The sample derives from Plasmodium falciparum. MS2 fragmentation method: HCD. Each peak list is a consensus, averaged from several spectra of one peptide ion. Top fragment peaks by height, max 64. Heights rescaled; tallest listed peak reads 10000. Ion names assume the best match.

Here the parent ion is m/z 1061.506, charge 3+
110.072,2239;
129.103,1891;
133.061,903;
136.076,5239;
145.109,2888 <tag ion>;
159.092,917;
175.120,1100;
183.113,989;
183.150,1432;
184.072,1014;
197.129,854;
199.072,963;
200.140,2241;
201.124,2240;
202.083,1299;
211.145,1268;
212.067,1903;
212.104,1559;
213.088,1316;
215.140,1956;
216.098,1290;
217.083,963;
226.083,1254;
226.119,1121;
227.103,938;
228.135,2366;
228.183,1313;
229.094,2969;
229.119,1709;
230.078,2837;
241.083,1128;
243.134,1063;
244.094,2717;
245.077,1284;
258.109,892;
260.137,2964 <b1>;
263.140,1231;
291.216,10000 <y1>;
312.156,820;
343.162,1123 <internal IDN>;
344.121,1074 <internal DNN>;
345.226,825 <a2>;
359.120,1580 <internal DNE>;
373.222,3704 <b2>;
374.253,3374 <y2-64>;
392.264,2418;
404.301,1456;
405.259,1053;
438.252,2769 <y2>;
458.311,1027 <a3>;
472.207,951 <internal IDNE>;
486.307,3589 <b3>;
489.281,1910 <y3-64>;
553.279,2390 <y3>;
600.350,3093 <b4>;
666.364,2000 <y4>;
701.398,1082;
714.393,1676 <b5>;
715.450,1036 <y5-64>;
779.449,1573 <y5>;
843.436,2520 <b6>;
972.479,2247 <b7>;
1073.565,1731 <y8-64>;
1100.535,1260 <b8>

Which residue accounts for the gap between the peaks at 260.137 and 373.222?
They sit 113.085 apart, and that matches leucine or isoleucine (L/I) (residue mass 113.084).

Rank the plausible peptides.
[iTRAQ4plex]-DILNNEEQDNNNIFDIDNELIDM[Oxidation]K[iTRAQ4plex] (confidence 99%)

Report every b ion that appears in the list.
b1, b2, b3, b4, b5, b6, b7 and b8.

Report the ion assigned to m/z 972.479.
The ion b7 accounts for m/z 972.479: the first 7 residues (DILNNEE), charge 1+.